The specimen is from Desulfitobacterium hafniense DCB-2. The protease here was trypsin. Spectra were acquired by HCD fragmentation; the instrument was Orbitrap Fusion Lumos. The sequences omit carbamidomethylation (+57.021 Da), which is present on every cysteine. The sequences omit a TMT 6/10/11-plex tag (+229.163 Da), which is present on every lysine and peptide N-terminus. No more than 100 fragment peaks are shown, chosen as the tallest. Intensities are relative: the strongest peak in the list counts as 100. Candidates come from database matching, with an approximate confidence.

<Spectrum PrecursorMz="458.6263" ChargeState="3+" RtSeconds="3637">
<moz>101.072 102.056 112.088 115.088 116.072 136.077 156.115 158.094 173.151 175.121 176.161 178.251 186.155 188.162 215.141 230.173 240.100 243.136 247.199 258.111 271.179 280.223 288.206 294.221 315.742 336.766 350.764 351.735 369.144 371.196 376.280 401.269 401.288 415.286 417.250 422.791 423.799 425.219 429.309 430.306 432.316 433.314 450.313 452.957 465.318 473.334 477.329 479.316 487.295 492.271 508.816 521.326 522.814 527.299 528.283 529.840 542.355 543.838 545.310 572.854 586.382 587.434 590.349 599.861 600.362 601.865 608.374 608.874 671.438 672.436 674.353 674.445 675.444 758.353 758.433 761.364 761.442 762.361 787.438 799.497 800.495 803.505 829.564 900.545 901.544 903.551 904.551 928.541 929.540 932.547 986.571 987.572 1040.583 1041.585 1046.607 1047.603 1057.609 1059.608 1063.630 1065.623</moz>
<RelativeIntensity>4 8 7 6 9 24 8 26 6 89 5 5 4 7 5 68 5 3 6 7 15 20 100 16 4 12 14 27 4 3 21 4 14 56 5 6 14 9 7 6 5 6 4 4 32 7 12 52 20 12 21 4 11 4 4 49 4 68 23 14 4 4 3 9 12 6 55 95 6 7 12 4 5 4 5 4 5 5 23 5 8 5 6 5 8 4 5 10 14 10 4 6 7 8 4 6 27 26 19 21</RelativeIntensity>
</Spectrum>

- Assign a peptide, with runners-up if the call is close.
  KLEQELR 99%

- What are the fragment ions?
  288.206	y2
175.121	y1
543.838	b5^2
230.173	intact tag
415.286	b3^2
479.316	b4^2
158.094	y1-NH3
545.310	y4
787.438	y6
294.221	b1^2
271.179	y2-NH3
350.764	b2^2
674.353	y5
102.056	immonium E
112.088	immonium R-NH3
829.564	b3
417.250	y3
528.283	y4-NH3
587.434	b1
101.072	immonium Q
527.299	y4-H2O
371.196	int. LEQ

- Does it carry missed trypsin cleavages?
  1, located after K1.

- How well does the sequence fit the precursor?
  The m/z calculates to 458.6221, so the error is +9.2 ppm.

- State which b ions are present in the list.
  b1, b2, b3, b4 and b5.